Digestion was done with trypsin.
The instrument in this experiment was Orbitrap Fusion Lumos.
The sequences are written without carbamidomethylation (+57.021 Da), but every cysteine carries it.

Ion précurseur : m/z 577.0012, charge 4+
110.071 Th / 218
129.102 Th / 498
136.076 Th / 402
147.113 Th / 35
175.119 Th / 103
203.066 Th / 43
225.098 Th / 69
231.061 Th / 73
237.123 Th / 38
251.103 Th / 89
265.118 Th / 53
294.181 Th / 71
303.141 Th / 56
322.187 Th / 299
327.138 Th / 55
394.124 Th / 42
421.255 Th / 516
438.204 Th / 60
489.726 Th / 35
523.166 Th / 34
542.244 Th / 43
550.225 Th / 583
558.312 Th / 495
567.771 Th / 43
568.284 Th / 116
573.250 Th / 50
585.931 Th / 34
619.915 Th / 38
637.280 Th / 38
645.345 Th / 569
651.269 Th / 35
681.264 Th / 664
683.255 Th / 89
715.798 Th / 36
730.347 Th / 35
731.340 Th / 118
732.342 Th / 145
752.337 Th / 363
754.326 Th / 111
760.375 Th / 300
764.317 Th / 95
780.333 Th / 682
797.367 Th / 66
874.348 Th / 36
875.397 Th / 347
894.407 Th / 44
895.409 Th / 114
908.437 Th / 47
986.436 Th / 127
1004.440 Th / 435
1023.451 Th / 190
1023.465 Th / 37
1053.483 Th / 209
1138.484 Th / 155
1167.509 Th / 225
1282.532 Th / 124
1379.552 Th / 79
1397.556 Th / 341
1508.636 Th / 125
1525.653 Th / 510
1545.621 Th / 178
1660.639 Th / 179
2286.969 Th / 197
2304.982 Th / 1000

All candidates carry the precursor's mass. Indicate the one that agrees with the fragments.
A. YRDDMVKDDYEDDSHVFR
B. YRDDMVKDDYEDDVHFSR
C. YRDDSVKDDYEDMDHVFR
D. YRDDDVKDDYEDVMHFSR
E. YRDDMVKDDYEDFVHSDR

Candidate A: YRDDMVKDDYEDDSHVFR. Matched b and y fragment ions: 26 for A, 22 for B, 7 for C, 4 for D and 20 for E.

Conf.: firm
Peaks accounted for: immonium H = 110.07, immonium Y = 136.08, y1 = 175.12, int DS = 203.07, int SH = 225.10, int DD = 231.06, b2-NH3 = 303.14, y2 = 322.19, int DDY = 394.12, y3 = 421.26, y7++ = 438.20, int DDYE = 523.17, y13+++ = 542.24, b4 = 550.23, y4 = 558.31, y14+++ = 585.93, y5 = 645.35, b10++ = 651.27, b5 = 681.26, b11++ = 715.80, a6 = 752.34, y12-H2O++ = 754.33, y6 = 760.38, b6 = 780.33, b14++ = 874.35, y7 = 875.40, b7 = 908.44, y8-H2O = 986.44, y8 = 1004.44, b8 = 1023.45, b9 = 1138.48, y9 = 1167.51, y10 = 1282.53, y11-H2O = 1379.55, y11 = 1397.56, y12-NH3 = 1508.64, y12 = 1525.65, b12 = 1545.62, b13 = 1660.64, p = 2304.98